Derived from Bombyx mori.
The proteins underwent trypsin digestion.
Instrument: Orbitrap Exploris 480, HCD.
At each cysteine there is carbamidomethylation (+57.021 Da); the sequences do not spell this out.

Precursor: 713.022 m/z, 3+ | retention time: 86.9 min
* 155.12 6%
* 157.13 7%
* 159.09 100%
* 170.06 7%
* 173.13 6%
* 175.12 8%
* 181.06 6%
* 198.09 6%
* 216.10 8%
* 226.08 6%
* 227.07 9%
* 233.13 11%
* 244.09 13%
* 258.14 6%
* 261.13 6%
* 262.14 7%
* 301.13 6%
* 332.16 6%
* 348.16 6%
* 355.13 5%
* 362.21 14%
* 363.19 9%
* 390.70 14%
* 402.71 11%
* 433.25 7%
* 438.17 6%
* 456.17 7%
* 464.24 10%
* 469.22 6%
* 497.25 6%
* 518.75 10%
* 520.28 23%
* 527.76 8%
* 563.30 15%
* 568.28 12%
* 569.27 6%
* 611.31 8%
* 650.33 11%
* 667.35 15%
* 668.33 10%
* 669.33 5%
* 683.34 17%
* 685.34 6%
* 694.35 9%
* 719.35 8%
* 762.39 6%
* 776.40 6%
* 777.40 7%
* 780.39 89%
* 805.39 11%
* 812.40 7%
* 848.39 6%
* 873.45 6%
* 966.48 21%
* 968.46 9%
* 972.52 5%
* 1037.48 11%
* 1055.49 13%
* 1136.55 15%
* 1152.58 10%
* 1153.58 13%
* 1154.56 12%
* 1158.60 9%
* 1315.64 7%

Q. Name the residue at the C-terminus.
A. Lysine [K].

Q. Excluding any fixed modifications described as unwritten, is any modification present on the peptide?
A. No, there is none to report.

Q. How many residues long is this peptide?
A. Number of residues: 18.

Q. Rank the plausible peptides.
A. QDQTLVHYSVWPYSASQK (confidence 0.99)

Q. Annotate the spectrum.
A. imm(W) (159.09); a2+ (216.10); b2-H2O+ (226.08); b2-NH3+ (227.07); int. PY-CO (233.13); b2+ (244.09); y2-NH3+ (258.14); int. PY (261.13); int. HY (301.13); int. PYS (348.16); b3-NH3+ (355.13); y3+ (362.21); y7++ (390.70); b7-H2O++ (402.71); b4-NH3+ (456.17); y5+ (520.28); b9-H2O++ (527.76); b5-H2O+ (568.28); b5-NH3+ (569.27); b6-H2O+ (667.35); b6-NH3+ (668.33); y6+ (683.34); b12-NH3++ (719.35); y7-H2O+ (762.39); y7+ (780.39); b7-NH3+ (805.39); y8+ (966.48); b8-NH3+ (968.46); b9-NH3+ (1055.49); y10+ (1152.58); b10-H2O+ (1153.58); b10-NH3+ (1154.56); y11+ (1315.64)

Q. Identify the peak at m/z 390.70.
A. You are looking at y7++ at m/z 390.70, which corresponds to the last 7 residues (PYSASQK), charge 2+.

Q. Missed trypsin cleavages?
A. Zero missed sites.

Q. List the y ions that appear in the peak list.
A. y3, y5, y6, y7, y8, y10 and y11.

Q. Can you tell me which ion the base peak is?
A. Peak m/z 159.09 -> imm(W): the immonium ion of tryptophan.